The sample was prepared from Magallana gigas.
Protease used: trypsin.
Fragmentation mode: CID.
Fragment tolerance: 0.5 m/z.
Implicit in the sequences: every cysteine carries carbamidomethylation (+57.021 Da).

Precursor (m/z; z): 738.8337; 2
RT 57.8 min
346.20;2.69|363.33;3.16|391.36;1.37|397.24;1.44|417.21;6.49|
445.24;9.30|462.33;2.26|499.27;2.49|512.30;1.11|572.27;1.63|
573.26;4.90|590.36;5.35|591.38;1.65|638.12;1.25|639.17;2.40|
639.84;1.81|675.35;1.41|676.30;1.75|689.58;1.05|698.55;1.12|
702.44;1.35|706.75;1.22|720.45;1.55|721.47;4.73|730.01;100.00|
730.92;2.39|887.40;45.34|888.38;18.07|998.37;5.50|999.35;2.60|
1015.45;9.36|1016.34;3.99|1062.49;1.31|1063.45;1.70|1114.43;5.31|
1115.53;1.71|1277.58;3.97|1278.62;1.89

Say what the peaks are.
p-H2O^2+ 730.01 | y7 887.40 | y7 M+1 888.38 | y8 1015.45 | b4-NH3 445.24 | y8-NH3 998.37 | b5 590.36 | y9 1114.43 | b5-NH3 573.26 | y8 M+1 1016.34 | y10 1277.58 | b3 363.33 | b3-NH3 346.20 | y8-NH3 M+1 999.35 | y8-H2O^2+ 499.27 | y10^2+ 639.17 | b4 462.33 | y10 M+1 1278.62 | y9 M+1 1115.53 | b5 M+1 591.38 | y3 397.24 | y5 675.35 | y4 512.30

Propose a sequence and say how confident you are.
QAYVQPDYDYSK
Assignment confidence: 0.99

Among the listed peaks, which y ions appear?
y3, y4, y5, y7, y8, y9 and y10.

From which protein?
MAGUK p55 subfamily member 2 (CGI_10022462, K1R4J0), residues 566 to 577 (shared; other genes: 2).